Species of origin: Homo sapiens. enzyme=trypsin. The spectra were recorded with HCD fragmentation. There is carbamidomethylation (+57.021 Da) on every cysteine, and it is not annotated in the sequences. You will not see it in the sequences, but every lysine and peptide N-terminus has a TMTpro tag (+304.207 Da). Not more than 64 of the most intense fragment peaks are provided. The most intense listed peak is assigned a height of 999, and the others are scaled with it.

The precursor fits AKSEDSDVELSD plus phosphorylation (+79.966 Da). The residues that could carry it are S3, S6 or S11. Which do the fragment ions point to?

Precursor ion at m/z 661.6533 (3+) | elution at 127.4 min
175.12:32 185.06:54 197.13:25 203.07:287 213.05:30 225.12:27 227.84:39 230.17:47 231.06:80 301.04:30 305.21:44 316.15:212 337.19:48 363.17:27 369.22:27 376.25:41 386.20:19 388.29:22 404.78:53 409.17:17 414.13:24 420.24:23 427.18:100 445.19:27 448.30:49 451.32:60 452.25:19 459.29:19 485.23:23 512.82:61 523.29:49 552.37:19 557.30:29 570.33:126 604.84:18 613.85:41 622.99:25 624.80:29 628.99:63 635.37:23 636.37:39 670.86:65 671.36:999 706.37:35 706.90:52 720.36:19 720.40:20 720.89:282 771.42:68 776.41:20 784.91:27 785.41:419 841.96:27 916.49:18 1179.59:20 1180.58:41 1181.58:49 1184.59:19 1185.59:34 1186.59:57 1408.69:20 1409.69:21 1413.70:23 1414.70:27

Result: site S11, AKSEDSDVELS(ph)D. b7^2 at 671.36, b8^2 at 720.89 and b9^2 at 785.41: consistent with S11, not with S6. b7^2 at 671.36, b8^2 at 720.89 and b9^2 at 785.41: consistent with S11, not with S3.

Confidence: very high
Assigned peaks: 203.07 [y2-98]; 301.04 [y2]; 305.21 [tag ion]; 316.15 [y3-98]; 376.25 [b1]; 404.78 [b2^2]; 414.13 [y3]; 445.19 [y4-98]; 448.30 [b3^2]; 512.82 [b4^2]; 570.33 [b5^2]; 604.84 [b6-18^2]; 613.85 [b6^2]; 628.99 [precursor-98^3]; 671.36 [b7^2]; 720.89 [b8^2]; 776.41 [b9-18^2]; 785.41 [b9^2]; 841.96 [b10^2]